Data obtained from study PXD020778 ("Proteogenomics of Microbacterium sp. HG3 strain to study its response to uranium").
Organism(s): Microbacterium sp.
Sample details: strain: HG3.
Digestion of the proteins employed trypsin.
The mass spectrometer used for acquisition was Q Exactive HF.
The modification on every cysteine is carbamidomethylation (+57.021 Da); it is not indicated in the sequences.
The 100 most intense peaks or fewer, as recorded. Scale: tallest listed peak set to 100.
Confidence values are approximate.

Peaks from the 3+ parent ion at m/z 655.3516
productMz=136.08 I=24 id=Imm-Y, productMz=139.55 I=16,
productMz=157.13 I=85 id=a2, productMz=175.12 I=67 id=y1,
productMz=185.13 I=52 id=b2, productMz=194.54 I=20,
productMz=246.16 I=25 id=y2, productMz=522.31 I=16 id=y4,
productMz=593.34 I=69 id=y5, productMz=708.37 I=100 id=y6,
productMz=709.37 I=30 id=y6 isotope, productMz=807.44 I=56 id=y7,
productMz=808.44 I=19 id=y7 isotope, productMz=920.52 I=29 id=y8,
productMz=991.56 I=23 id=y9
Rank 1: ALETGETTAVALVDAYLAR
Reliability: 0.99
Mods: none | Calculated mass: 1963.0262 Da | Mass error: +3.4 ppm | Backbone bonds with an ion: 9 of 18 | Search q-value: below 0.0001